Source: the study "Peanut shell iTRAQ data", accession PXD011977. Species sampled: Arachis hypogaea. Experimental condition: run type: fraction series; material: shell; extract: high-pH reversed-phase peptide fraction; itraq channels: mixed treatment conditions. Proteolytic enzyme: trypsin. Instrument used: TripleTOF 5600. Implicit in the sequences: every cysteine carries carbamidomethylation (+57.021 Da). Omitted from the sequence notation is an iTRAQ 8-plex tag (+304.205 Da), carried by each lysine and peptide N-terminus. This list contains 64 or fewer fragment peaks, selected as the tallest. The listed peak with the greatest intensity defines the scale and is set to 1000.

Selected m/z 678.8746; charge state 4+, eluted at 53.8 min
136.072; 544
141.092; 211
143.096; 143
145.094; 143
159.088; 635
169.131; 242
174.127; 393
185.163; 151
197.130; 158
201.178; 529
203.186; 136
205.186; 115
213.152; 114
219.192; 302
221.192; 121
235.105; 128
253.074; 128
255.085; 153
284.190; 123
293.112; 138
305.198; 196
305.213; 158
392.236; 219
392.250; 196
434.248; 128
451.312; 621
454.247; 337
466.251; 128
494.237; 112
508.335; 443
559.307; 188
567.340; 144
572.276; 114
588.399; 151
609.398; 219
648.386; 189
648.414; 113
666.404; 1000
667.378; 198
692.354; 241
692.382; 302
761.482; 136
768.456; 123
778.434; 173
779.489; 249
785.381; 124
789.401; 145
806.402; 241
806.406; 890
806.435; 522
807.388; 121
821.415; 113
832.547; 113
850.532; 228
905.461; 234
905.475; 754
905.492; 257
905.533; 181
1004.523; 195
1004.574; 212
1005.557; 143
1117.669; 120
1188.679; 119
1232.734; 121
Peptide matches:
* SWNNVVLAYEPVWAIGTGK (very strong)
Chemical formula: C113[13C]14H194N30[15N]2O33
Precursor mass error: -7.5 ppm
Intensity explained: 38%
Bond coverage: 12 of 18
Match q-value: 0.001
Observed mass: 2711.469 Da
Peptide ends: one end was not made by the enzyme
Residues whose order the peaks leave open: W2-N3, V6-A8, Y9-E10, P11-W13
Explained peaks: y3++ = 305.198, cleaved tag = 305.213, b1 = 392.250, y1 = 451.312, y2 = 508.335, y3 = 609.398, y4-H2O = 648.386, y4 = 666.404, b3 = 692.354, y5-H2O = 761.482, y5 = 779.489, b4 = 806.406, y6 = 850.532, b5 = 905.475, y8-H2O = 1117.669, b8 = 1188.679, y9 = 1232.734